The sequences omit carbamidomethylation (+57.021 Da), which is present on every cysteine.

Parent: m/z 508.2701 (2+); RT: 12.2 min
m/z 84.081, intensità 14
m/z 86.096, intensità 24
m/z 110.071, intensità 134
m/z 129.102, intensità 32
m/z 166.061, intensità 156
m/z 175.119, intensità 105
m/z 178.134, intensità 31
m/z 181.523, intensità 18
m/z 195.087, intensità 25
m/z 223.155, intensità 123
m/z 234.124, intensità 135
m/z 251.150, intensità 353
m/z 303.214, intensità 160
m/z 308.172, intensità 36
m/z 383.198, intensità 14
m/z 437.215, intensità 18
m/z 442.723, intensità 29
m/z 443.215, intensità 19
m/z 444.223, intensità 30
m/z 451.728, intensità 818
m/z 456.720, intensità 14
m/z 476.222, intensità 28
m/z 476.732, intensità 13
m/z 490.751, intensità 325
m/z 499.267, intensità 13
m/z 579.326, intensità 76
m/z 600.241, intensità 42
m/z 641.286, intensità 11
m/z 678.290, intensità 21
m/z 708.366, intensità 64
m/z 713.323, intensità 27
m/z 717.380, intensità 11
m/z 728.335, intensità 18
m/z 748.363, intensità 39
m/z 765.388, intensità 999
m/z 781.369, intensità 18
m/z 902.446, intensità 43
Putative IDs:
1. LHGEFEKR (prob. 0.99)
Formula: C45H70N14O13 | Theoretical neutral mass: 1014.5247 Da | Intensity explained: 78% | Bonds covered: 6 of 7 | From protein: Alkyl hydroperoxide reductase/ Thiol specific antioxidant/ Mal allergen, putative (TGME49_217890, A0A125YNG8) | Taxon: Toxoplasma gondii | Residues the ladder does not order: F5-E6
Ions assigned: 765.388 y6, 451.728 y7^2, 251.150 b2, 303.214 y2, 110.071 imm(H), 223.155 a2, 175.119 y1, 579.326 y4, 708.366 y5, 902.446 y7, 748.363 y6-17, 308.172 b3, 442.723 y7-18^2, 713.323 b6, 195.087 int HG, 86.096 imm(L/I), 443.215 y7-17^2, 437.215 b4, 84.081 imm(K-17), 383.198 y6^2, 499.267 precursor-18^2

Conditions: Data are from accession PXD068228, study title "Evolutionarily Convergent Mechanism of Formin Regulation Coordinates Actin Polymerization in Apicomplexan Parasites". The sample comes from Toxoplasma gondii ME49. Sample details: strain: ME49; extract: in-gel tryptic digest. The digesting enzyme was trypsin. Spectra were acquired on Orbitrap Eclipse.